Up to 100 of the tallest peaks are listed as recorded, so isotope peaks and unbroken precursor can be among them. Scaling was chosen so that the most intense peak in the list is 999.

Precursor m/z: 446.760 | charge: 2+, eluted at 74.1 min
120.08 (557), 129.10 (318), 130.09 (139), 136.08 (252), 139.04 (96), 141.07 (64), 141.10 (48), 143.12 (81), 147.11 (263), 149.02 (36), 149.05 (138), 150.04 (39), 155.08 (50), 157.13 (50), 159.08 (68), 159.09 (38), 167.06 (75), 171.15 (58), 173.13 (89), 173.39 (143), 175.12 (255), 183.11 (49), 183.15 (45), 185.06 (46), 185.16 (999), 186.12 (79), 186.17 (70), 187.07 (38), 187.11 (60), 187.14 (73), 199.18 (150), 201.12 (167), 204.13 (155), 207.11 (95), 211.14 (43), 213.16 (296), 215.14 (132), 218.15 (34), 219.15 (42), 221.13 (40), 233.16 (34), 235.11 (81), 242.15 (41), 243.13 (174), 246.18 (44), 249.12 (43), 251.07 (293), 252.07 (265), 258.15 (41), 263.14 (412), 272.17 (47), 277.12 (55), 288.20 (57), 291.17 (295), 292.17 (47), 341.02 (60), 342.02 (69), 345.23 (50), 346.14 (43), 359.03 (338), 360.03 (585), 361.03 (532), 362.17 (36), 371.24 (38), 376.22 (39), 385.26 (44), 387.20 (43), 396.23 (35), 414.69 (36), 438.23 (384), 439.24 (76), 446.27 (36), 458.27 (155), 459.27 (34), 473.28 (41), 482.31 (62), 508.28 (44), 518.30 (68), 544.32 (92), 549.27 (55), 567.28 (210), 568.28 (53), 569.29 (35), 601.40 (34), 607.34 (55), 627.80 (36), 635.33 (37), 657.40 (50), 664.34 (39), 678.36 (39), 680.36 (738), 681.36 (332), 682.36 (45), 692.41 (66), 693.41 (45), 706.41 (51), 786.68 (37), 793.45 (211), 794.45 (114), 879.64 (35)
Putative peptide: VLLEFSGK [likely, 70%]; else VILEFSGK [long shot, 25%]
Fragment assignments (best match): 120.08 -> F immonium | 129.10 -> y1-18 | 130.09 -> y1-17 | 147.11 -> y1 | 185.16 -> a2 | 186.12 -> y2-18 | 186.17 -> a2 M+1 | 187.11 -> y2-17 | 204.13 -> y2 | 213.16 -> b2 | 291.17 -> y3 | 292.17 -> y3 M+1 | 438.23 -> y4 | 439.24 -> y4 M+1 | 549.27 -> y5-18 | 567.28 -> y5 | 568.28 -> y5 M+1 | 569.29 -> y5 M+2 | 680.36 -> y6 | 681.36 -> y6 M+1 | 682.36 -> y6 M+2 | 793.45 -> y7 | 794.45 -> y7 M+1

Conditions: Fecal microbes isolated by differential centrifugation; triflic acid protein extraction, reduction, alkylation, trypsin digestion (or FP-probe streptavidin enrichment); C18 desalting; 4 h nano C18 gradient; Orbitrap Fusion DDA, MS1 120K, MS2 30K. The sample: organism: human gut microbiota; material: fecal microbes (stool). Proteins were proteolysed with trypsin. The instrument in this experiment was Orbitrap Fusion; ions were fragmented by HCD.